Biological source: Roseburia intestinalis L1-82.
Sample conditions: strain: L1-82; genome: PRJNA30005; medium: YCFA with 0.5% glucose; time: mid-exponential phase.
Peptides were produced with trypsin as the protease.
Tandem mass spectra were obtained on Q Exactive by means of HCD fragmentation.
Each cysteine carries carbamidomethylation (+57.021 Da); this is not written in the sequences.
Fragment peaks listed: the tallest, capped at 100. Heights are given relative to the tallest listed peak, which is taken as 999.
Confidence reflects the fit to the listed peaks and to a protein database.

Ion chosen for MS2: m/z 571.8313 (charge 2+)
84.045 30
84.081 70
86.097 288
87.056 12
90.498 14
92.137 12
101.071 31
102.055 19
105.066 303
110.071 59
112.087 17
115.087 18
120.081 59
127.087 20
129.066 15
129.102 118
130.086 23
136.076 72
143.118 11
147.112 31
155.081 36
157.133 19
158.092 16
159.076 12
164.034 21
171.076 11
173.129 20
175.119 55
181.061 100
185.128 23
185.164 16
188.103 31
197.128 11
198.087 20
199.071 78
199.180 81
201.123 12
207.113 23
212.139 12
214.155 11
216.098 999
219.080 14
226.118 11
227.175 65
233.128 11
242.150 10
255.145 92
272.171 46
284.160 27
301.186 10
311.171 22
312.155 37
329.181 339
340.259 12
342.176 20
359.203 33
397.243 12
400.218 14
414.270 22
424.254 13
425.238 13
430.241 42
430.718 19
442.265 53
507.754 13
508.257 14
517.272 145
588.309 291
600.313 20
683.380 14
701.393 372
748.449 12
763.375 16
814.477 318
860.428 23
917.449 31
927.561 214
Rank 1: SQIILASASPR, probability 99%
Precursor error: +2.2 ppm
Bond coverage: 9 of 10
Neutral mass: 1141.648 Da
Peaks accounted for: b_2 (216.098), y_7 (701.393), b_3 (329.181), y_8 (814.477), y_6 (588.309), Imm-L/I (86.097), y_9 (927.561), y_5 (517.272), y_2-NH3 (255.145), internal II-CO (199.180), b_2-NH3 (199.071), internal II (227.175), y_1 (175.119), b_4 (442.265), y_2 (272.171), y_4 (430.241), b_3-NH3 (312.155), y_3 (359.203), Imm-Q (101.071), a_2 (188.103), Imm-Q-NH3 (84.045), internal LA (185.128), b_3-H2O (311.171), a_4 (414.270), b_2-H2O (198.087), y_3-NH3 (342.176), internal LA-CO (157.133), Imm-R-NH3 (112.087), y_1-NH3 (158.092), y_7-H2O (683.380), b_4-H2O (424.254), b_4-NH3 (425.238), internal IIL (340.259), internal AS (159.076), internal QI-CO (214.155), internal QI (242.150), a_3 (301.186)